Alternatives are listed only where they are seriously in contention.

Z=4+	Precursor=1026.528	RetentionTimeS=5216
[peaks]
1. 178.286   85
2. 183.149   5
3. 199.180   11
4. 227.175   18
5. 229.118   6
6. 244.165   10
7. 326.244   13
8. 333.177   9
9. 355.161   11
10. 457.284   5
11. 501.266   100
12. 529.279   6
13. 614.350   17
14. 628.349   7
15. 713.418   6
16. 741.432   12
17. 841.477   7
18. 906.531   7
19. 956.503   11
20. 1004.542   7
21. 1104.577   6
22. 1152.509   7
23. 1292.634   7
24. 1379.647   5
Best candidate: LLVMGGGIIGLEMGTVYHALGSQIDVVEM(ox)FDQVIPAADK
Confidence: favoured
Next best: LLVMGGGIIGLEM(ox)GTVYHALGSQIDVVEMFDQVIPAADK - outside chance
Protein's organism: Escherichia coli
Labelled peaks, assuming the first: 199.180 is a2; 227.175 is b2; 229.118 is int ID; 326.244 is b3; 333.177 is y3; 355.161 is int PAAD; 457.284 is b4; 501.266 is y5; 614.350 is y6; 628.349 is b7; 713.418 is y7; 741.432 is b8; 841.477 is y8; 956.503 is y9; 1004.542 is b20-H2O^2; 1379.647 is y12

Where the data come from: Material from Escherichia coli was analysed. Anti-FLAG pulldown with TEV elution; sulfo-SDA crosslinking (50-1000 µM) with UV stimulation at 365 nm; LysC/trypsin digestion; Superdex peptide SEC fractionation; nanoLC on 50 cm EASY-Spray C18; Orbitrap Fusion Lumos DDA with HCD; xiSEARCH. Protease used: trypsin. The instrument was Orbitrap Fusion Lumos.